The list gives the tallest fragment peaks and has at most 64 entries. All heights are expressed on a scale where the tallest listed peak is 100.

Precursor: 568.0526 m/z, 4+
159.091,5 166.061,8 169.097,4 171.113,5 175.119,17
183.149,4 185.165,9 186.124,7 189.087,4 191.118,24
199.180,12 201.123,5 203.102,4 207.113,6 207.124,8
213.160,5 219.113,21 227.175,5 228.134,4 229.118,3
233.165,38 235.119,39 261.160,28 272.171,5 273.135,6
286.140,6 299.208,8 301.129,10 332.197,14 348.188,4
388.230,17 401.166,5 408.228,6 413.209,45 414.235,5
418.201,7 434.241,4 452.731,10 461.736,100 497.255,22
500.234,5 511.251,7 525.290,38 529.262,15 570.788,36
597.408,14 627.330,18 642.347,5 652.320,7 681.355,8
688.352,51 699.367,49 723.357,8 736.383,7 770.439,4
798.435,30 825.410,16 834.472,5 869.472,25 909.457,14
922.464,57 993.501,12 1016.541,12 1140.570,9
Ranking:
* KAVDDLGVAFLFAPHYHGGVR (99%)
Modifications: none
Chemical formula: C106H157N29O27
Theoretical neutral mass: 2268.1804 Da
Error: +0.4 ppm
Share of listed intensity explained: 85%
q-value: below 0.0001
Protein: Anthranilate phosphoribosyltransferase (trpD, B6EJA5)
Assigned peaks: 461.736 y8^2; 922.464 y8; 688.352 y6; 699.367 b7; 413.209 y7^2; 235.119 internal PH; 233.165 internal FL-28; 525.290 y5; 570.788 y10^2; 798.435 b8; 261.160 internal FL; 869.472 b9; 191.118 internal AF-28; 497.255 y9^2; 219.113 internal AF; 627.330 y11^2; 388.230 y4; 175.119 y1; 825.410 y7; 529.262 b5; 332.197 internal AFL; 1016.541 b10; 993.501 y9; 301.129 internal HY; 1140.570 y10; 681.355 b7-18; 207.124 internal PH-28; 299.208 b3; 736.383 y13^2; 511.251 b5-18; 408.228 internal FLF; 286.140 internal AVD; 273.135 internal HY-28; 401.166 internal AVDD; 201.123 internal DL-28; 642.347 b6; 171.113 internal AV; 414.235 b4; 770.439 a8; 228.134 internal GVA; 169.097 internal AP; 229.118 internal DL

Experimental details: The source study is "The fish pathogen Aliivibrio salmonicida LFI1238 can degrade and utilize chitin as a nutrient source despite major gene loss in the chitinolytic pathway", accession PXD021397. This sample is of Aliivibrio salmonicida LFI1238 origin. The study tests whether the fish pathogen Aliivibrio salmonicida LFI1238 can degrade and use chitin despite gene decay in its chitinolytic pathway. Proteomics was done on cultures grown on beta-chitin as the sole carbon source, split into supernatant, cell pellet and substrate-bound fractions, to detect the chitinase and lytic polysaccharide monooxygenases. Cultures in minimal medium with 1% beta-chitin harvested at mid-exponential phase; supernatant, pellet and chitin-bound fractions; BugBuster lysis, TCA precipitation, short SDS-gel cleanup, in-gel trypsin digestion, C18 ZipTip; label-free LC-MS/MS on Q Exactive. Sample details: strain: LFI1238; medium: minimal medium with 1% beta-chitin as sole carbon source; time: mid-exponential phase. Protease for the digest: trypsin. These are HCD spectra acquired on Q Exactive.